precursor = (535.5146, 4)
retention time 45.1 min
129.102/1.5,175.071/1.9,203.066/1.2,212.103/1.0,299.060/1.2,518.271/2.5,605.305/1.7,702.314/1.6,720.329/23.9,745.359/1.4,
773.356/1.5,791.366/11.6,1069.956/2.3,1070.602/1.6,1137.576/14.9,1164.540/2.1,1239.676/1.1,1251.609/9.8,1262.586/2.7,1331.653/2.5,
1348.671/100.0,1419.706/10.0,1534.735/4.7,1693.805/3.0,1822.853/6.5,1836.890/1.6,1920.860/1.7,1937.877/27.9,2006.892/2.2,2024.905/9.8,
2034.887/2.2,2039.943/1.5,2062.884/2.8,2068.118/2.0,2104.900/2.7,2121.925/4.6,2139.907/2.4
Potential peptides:
#1 VRFDSDAPNPREEPRAPW: 90%
Elemental formula: C94H139N29O29; Calculated monoisotopic mass: 2138.0293 Da; Explained intensity: 68%; Cleavages seen: 6 of 17; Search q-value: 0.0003
Assignments:
212.10 → internal PN
518.27 → b4
605.31 → b5
702.31 → b6-18
720.33 → b6
773.36 → b7-18
791.37 → b7
1137.58 → y9
1251.61 → y10
1331.65 → y11-17
1348.67 → y11
1419.71 → y12
1534.74 → y13
Apparently also in the isolation window: DSDEERMITHFERSKME, charge 4, m/z 535.74; its peaks: b2 203.07, y9 1164.54, y13 1693.81, y14 1822.85, y15 1937.88, y16 2024.91

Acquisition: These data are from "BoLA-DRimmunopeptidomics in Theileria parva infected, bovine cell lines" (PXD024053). Sample from Bos taurus. The experiment did not involve protease digestion of the sample.